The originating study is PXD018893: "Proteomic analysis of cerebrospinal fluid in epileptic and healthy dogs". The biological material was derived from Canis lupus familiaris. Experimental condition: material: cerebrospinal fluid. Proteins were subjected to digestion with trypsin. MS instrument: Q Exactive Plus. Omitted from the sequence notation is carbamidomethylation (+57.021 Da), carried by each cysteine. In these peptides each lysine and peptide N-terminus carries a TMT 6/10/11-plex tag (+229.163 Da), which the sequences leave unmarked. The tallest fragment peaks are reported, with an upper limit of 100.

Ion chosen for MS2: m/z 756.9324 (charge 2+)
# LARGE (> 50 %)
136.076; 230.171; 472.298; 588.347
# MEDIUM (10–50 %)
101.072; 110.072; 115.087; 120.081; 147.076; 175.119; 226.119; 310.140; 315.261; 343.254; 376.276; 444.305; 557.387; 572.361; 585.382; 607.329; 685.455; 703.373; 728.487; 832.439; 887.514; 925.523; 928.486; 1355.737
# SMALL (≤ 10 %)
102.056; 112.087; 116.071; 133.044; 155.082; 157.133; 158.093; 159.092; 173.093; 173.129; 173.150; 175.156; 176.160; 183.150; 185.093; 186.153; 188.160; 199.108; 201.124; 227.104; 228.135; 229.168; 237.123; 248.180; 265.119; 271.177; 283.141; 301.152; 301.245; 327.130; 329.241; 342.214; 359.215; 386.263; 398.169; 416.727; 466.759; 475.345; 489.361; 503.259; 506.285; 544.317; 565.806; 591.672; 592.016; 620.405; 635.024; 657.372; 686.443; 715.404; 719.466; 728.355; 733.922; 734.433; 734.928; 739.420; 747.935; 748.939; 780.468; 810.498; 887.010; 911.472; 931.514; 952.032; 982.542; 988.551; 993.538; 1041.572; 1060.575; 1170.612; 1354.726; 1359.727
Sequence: LELPQDGATALR - firm, 99%
Modifications: only the fixed ones | Chemical formula: C63[13C]4H114N17[15N]O21 | Theoretical neutral mass: 1511.8510 Da | Error: -0.5 ppm | Share of listed intensity explained: 47% | Bond coverage: 7 of 11 | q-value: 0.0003 | Precursor neutral mass: 1511.850 Da | Residues whose order the peaks leave open: P4-Q5, A8-L11
Labelled peaks: whole tag at 230.17 | y6 at 588.35 | b2 at 472.30 | y1 at 175.12 | b3 at 585.38 | b1 at 343.25 | y9 at 928.49 | b6 at 925.52 | y7 at 703.37 | a1 at 315.26 | a3 at 557.39 | Q immonium at 101.07 | a2 at 444.31 | y2-17 at 271.18 | y11 at 1170.61 | b5 at 810.50 | y1-17 at 158.09 | y10 at 1041.57 | E immonium at 102.06 | R-17 immonium at 112.09 | b7 at 982.54 | y3-17 at 342.21 | prec-18^2 at 747.94 | internal PQDG at 398.17 | internal GATA at 301.15